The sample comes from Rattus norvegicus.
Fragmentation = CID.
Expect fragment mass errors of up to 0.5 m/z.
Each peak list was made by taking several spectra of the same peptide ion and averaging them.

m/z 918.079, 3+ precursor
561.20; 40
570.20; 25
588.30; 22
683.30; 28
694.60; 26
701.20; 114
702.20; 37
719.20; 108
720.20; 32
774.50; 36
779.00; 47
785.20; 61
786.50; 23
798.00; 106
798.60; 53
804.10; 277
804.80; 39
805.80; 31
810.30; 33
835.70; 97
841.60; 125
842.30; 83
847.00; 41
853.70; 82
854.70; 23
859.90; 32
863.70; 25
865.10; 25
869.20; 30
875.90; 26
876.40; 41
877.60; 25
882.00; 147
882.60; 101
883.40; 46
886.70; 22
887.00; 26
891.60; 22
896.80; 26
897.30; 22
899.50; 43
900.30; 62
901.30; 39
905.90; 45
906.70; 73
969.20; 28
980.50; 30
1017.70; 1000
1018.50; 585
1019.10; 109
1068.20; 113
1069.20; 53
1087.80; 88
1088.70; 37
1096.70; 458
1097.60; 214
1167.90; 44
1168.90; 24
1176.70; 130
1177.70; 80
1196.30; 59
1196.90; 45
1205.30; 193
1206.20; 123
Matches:
1. DDIGC[Carbamidomethyl]GTPAC[Carbamidomethyl]SAC[Carbamidomethyl]GAAHAGPALELQPR: 90%
Molecular formula: C111H178N36O40S3
Share of listed intensity explained: 48%
Cleavages seen: 8 of 26
Fragment assignments: 561.20 -> b_5, 701.20 -> b_7-18, 702.20 -> b_7-18 isotope, 719.20 -> b_7, 720.20 -> b_7 isotope, 804.10 -> y_24^3+, 841.60 -> y_25^3+, 842.30 -> b_17-18^2+, 853.70 -> y_17^2+, 980.50 -> y_9, 1017.70 -> y_20^2+, 1068.20 -> y_21^2+, 1096.70 -> y_22^2+, 1176.70 -> y_23^2+, 1205.30 -> y_24^2+ or b_12